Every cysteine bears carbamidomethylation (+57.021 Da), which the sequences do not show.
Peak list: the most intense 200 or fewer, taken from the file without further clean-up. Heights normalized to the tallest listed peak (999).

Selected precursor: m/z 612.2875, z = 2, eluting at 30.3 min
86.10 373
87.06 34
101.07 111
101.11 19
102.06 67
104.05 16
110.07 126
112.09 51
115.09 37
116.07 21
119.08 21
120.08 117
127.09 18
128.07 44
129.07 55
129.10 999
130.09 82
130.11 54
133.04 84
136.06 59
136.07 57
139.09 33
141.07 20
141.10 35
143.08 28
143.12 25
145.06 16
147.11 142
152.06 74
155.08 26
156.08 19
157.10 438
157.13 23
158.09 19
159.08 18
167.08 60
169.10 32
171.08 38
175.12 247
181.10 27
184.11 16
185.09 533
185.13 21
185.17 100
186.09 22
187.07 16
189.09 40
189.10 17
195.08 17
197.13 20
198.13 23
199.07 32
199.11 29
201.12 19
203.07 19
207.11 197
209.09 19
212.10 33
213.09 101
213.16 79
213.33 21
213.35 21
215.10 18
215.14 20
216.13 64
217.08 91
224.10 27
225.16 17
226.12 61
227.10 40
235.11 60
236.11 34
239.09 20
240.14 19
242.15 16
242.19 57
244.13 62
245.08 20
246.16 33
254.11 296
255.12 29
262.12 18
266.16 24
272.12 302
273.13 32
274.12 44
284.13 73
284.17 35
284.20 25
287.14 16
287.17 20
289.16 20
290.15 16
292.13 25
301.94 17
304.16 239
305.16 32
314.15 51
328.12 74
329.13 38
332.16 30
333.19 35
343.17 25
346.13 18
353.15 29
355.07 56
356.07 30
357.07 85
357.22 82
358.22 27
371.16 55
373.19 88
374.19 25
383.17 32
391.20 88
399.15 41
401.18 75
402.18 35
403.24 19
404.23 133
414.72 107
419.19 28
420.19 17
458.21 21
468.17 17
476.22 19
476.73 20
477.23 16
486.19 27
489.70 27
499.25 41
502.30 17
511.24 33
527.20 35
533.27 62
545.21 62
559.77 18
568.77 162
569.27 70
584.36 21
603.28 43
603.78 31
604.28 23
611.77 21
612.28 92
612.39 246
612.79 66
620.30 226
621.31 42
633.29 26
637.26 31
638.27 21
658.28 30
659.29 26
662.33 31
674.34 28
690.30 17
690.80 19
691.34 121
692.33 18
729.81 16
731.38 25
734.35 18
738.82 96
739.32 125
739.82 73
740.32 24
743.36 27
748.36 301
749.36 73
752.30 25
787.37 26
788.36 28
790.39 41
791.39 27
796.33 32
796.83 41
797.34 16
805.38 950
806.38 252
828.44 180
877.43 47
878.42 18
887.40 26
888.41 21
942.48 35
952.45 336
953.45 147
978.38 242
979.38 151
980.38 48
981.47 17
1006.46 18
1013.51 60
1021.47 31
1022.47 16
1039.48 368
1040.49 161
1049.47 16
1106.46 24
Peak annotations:
175.12: y1
246.16: y2
333.19: y3
404.23: y4
533.27: y5
620.30: y6
691.34: y7
748.36: y8
805.38: y9
952.45: y10
476.73: y10^2
1039.48: y11
568.77: y12^2
185.09: b2
272.12: b3
419.19: b4
476.22: b5
158.09: y1-NH3
787.37: y9-H2O
788.36: y9-NH3
1021.47: y11-H2O
511.24: y11-H2O^2
559.77: y12-H2O^2
167.08: b2-H2O
254.11: b3-H2O
401.18: b4-H2O
458.21: b5-H2O
157.10: a2
244.13: a3
391.20: a4
603.28: precursor-H2O^2
101.07: internal GA-CO
129.07: internal GA
141.07: internal AS-H2O
159.08: internal AS
186.09: internal GGA
189.09: internal SE-CO
199.07: internal SE-H2O
207.11: internal SF-CO
217.08: internal SE
235.11: internal SF
262.12: internal FGG
274.12: internal SFG-H2O
292.13: internal SFG
314.15: internal PSF-H2O
332.16: internal PSF
102.06: immonium E
112.09: immonium R-NH3
120.08: immonium F
255.12: b3-H2O M+1
273.13: b3 M+1
402.18: b4-H2O M+1
477.23: y10^2 M+1
569.27: y12^2 M+1
603.78: precursor-H2O^2 M+1
621.31: y6 M+1
749.36: y8 M+1
806.38: y9 M+1
953.45: y10 M+1
1040.49: y11 M+1
Sequence: SPSFGGASEASAR
Conf.: 99%
Mods: none
Elemental formula: C50H78N16O20
Calculated mass: 1222.5578 Da
Mass error: +2.1 ppm
Explained intensity: 49%
Bond coverage: 12 of 12
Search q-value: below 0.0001
Species: Homo sapiens
Precursor neutral mass: 1222.560 Da

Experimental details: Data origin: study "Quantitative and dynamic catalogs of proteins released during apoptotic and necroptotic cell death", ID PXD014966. Taxonomy: Homo sapiens. Conditions of this sample: time: 7 h; method: label-free. The protease here was trypsin. Spectra were acquired by HCD fragmentation.